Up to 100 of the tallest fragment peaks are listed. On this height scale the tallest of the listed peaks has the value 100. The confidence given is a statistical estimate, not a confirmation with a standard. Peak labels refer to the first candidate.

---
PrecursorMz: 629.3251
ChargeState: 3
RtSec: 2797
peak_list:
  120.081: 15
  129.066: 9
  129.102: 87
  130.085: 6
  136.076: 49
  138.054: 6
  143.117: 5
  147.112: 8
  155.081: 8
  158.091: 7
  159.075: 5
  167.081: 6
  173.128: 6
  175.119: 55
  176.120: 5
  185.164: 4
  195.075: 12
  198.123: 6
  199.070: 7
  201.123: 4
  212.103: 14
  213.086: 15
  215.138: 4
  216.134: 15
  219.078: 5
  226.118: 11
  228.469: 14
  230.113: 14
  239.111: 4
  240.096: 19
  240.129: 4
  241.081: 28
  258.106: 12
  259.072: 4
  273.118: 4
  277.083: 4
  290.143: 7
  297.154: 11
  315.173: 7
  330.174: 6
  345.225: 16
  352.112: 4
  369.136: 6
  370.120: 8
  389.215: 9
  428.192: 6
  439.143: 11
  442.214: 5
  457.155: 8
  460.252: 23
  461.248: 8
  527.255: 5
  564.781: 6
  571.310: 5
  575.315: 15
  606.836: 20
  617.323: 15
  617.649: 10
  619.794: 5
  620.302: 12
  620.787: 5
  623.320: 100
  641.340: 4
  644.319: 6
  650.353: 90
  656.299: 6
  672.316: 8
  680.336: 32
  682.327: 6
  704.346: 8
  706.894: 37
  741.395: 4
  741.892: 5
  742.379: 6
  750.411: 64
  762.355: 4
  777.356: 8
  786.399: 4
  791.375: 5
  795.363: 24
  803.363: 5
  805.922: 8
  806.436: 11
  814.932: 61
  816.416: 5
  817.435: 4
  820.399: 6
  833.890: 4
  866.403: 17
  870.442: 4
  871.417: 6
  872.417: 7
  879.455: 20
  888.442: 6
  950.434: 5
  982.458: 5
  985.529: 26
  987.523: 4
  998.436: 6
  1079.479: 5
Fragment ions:
y1 +R	175.119
y3 +GL	345.225
y5 +TE	575.315
y6 +E	704.346
y7 +L	817.435
y9 +PA	985.529
y10++ +R	571.310
y11++ +A	606.836
y12++ +S	650.353
y13++ +L	706.894
y14++ +S	750.411
y15++ +E	814.932
y16++ +E	879.455
b2 +QE	258.106
y1-NH3	158.091
y12-H2O++	641.340
y14-H2O++	741.395
y14-NH3++	741.892
y15-H2O++	805.922
y16-H2O++	870.442
b2-H2O	240.096
b2-NH3	241.081
b3-H2O	369.136
b3-NH3	370.120
b4-NH3	457.155
b8-H2O++	442.214
b15-NH3++	791.375
a2	230.113
precursor-H2O+++	623.320
int(SA)	159.075
int(SL-CO)	173.128
int(SL)	201.123
y1 iso1	176.120
Putative IDs: {"QEESLSARPALETEGLR": "99%"}
Calculated monoisotopic mass: 1884.9541 Da; Intensity explained: 50%; Bonds covered: 13 of 16; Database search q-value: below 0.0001; Order not shown by the fragments: P9-A10, T13-E14, G15-L16
Looks chimeric with: SKPGAAMVEM(ox)ADGYAVDR, 3+, precursor 628.63. Ions: b2 216.134, y2 290.143, y3 389.215, y4 460.252, y6 680.336, y7 795.363, y8 866.403

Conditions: The sample was taken from Homo sapiens. Sample details: strain: HEK-293T; material: nuclear extract; extract: mNeonGreen-Trap immunoprecipitation. Cleaved with trypsin. The instrument in this experiment was Orbitrap Exploris 480; ions were fragmented by HCD.